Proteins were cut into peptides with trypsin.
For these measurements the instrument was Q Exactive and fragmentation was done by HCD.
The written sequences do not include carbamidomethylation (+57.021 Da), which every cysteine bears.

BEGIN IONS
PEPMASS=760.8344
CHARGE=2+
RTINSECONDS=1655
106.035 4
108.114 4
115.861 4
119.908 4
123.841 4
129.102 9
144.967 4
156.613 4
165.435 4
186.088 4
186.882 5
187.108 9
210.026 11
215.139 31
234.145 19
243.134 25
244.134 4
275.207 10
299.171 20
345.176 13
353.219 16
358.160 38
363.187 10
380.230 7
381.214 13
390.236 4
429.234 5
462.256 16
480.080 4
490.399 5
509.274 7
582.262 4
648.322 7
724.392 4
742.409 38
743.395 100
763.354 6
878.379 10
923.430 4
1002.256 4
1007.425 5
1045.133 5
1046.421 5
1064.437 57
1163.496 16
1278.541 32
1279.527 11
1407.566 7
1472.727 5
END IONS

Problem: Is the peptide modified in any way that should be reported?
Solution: No, none.

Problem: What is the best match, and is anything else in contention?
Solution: IEDVGEDDEEDKK (0.98)

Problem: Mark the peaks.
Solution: 275.207 = y2, 390.236 = y3, 648.322 = y5, 763.354 = y6, 878.379 = y7, 1007.425 = y8, 1064.437 = y9, 1163.496 = y10, 582.262 = y10^2+, 1278.541 = y11, 1407.566 = y12, 243.134 = b2, 358.160 = b3, 129.102 = y1-H2O, 1046.421 = y9-H2O, 215.139 = a2

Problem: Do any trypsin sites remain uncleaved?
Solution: 1: after K12.

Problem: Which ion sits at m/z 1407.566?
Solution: mz=1407.566; ion=y12; description=the last 12 residues (EDVGEDDEEDKK), charge 1+